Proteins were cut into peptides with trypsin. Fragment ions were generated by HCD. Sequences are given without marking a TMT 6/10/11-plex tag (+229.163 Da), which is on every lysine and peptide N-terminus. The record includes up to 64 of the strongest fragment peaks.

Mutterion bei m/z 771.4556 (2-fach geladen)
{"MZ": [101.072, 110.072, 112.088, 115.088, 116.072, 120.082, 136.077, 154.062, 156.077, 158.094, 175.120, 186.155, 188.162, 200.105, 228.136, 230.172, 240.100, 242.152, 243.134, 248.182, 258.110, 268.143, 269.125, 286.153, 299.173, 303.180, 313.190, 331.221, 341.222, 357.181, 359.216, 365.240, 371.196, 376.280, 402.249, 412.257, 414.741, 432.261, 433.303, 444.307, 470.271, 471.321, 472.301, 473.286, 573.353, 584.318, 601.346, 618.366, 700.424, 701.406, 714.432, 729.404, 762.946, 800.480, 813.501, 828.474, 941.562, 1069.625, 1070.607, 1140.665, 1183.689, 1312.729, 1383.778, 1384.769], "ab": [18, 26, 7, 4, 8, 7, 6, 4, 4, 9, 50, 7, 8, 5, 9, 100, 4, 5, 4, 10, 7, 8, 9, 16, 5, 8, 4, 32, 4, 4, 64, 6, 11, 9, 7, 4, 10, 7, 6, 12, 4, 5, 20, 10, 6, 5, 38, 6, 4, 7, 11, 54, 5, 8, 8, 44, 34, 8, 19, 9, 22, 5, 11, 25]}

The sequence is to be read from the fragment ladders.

With m/z 771.4556 and charge 2+, the precursor has a neutral mass of 1540.897 Da.

y ions in order from the C-terminus, measured from water plus a proton (19.018):
y1 175.120: +156.102 = R
y2 303.180: +128.060 = Q
y3 402.249: +99.069 = V
y4 473.286: +71.037 = A
y6 714.432: +241.146 = a gap consistent with L/I + Q
y7 813.501: +99.069 = V
y9 1070.607: +257.106 = a gap consistent with A + W, or E + Q
y10 1183.689: +113.082 = L/I
Last y ion to whole peptide (MH+): 358.21 = E with the terminal +229.16

b ladder from the N-terminus, baseline proton = 1.007:
b1 359.216: +358.209 = E with the terminal +229.16
b2 472.301: +113.085 = L/I
b3 601.346: +129.045 = E
b4 729.404: +128.058 = Q
b5 828.474: +99.070 = V
b6 941.562: +113.088 = L/I
b7 1069.625: +128.063 = Q
b8 1140.665: +71.040 = A
From the final b ion to the whole peptide (MH+ minus water): 383.23 = a gap of unknown composition

The matching peptide is EIEQVIQAVQR; 1540.878 Da is its calculated mass. The ladders do not distinguish L from I.

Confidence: almost certain, 99%
Fragment assignments: 175.120 = y1; 303.180 = y2; 402.249 = y3; 473.286 = y4; 714.432 = y6; 813.501 = y7; 1070.607 = y9; 1183.689 = y10; 359.216 = b1; 472.301 = b2; 601.346 = b3; 729.404 = b4; 828.474 = b5; 941.562 = b6; 1069.625 = b7; 1140.665 = b8; 158.094 = y1-NH3; 286.153 = y2-NH3; 584.318 = y5-NH3; 331.221 = a1; 444.307 = a2; 573.353 = a3; 701.406 = a4; 800.480 = a5; 762.946 = p-NH3++; 200.105 = int(QA); 228.136 = int(QV); 240.100 = int(EQ-H2O); 242.152 = int(IQ); 243.134 = int(IE); 258.110 = int(EQ); 299.173 = int(QAV); 313.190 = int(IQA); 341.222 = int(QVI); 357.181 = int(EQV); 371.196 = int(IEQ); 412.257 = int(VIQA); 101.072 = Q immonium; 112.088 = R-NH3 immonium; 230.172 = intact tag